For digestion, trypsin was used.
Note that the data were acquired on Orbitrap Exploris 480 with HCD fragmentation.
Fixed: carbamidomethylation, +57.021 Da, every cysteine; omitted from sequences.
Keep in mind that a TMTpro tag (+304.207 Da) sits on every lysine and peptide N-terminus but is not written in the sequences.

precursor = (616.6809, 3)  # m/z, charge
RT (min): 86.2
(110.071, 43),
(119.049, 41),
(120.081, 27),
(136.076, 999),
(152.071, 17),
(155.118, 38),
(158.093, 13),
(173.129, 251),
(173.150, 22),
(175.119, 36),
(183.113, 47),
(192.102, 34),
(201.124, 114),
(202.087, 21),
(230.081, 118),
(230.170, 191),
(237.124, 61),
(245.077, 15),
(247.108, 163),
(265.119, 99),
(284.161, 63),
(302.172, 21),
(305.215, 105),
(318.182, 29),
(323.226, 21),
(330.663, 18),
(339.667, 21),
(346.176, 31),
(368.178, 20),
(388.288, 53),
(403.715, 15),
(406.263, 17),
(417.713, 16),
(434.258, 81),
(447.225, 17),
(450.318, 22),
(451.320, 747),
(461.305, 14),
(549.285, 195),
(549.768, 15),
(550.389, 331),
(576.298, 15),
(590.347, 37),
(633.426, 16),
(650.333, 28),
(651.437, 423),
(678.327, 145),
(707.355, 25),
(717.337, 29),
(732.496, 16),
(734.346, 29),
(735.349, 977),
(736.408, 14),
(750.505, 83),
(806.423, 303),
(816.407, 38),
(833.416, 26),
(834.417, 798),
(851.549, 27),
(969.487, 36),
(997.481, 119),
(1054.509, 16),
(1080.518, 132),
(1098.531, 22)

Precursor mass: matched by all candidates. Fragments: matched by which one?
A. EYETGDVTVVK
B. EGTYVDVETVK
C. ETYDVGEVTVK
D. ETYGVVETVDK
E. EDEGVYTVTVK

E (EDEGVYTVTVK). b and y ion matches: 5 for A, 5 for B, 7 for C, 2 for D and 12 for E.

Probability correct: 0.99
Matched peaks: 136.076: Imm-Y; 735.349: b4; 834.417: b5; 451.320: y1; 651.437: y3; 550.389: y2; 806.423: a5; 173.129: internal TV-CO; 549.285: b2; 247.108: internal YT-H2O; 678.327: b3; 1080.518: b7-H2O; 997.481: b6; 201.124: internal TV; 305.215: whole tag; 265.119: internal YT; 750.505: y4; 434.258: b1; 284.161: internal TVT-H2O; 237.124: internal YT-CO; 183.113: internal TV-H2O; 816.407: b5-H2O; 969.487: a6; 717.337: b4-H2O; 650.333: a3; 851.549: y5; 707.355: a4; 1098.531: b7; 302.172: internal TVT; 406.263: a1; 732.496: y4-H2O; 633.426: y3-H2O; 245.077: internal DE